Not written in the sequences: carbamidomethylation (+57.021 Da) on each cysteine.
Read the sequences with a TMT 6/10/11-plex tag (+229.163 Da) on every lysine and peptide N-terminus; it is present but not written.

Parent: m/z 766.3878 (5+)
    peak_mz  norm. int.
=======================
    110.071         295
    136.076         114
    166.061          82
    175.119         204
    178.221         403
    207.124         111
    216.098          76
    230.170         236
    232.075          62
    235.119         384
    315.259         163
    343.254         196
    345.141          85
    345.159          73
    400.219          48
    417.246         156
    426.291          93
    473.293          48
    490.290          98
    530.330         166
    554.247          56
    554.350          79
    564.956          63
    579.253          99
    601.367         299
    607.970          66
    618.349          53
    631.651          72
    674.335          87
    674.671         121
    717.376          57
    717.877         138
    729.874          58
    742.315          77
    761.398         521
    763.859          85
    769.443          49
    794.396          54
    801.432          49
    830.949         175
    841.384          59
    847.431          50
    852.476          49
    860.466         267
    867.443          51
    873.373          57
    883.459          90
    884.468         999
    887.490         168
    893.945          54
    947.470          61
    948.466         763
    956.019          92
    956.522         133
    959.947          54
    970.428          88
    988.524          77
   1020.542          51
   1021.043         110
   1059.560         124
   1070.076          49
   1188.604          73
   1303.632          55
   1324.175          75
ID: IM(+15.99)QNTDPHSQEYVEHLKDEAQVCAIIER (prob. 99%)
PTMs: oxidation on M2
Molecular formula: C158[13C]8H265N43[15N]2O54S2
Bonds covered: 20 of 27
Protein match: Eukaryotic translation initiation factor 3 subunit C (Eif3c, Q8R1B4)
Species: Mus musculus
Residues whose order the peaks leave open: N4-D6, P7-E11, I26-E27
Assigned peaks: 884.468 b6-CH4SO, 948.466 b6, 761.398 y6, 235.119 internal PH, 601.367 y5, 110.071 imm(H), 860.466 y7, 230.170 whole tag, 175.119 y1, 343.254 b1, 830.949 y12^2, 887.490 y13^2, 530.330 y4, 315.259 a1, 417.246 y3, 956.522 y14^2+i, 1059.560 y9, 136.076 imm(Y), 207.124 internal PH-CO, 1021.043 y15^2+i, 579.253 internal PHSQE, 490.290 b2, 426.291 b2-CH4SO, 956.019 y14^2, 763.859 b11^2, 345.141 internal SQE, 554.350 b3-CH4SO, 742.315 internal PHSQEY, 988.524 y8, 216.098 internal NT, 1188.604 y10, 345.159 internal CAI, 232.075 internal CA, 947.470 b20^3, 1303.632 y11, 618.349 b3, 1020.542 y15^2, 1070.076 y16^2, 769.443 b5-CH4SO, 473.293 internal KD, 400.219 y3-NH3

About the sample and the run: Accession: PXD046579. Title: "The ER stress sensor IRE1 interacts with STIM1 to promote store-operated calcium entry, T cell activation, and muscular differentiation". The biological source of the sample is Mus musculus. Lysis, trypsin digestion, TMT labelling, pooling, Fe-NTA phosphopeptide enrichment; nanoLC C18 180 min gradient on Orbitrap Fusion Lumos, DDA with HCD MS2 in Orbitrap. The sample was digested using trypsin. For these measurements the instrument was Orbitrap Fusion Lumos and fragmentation was done by HCD.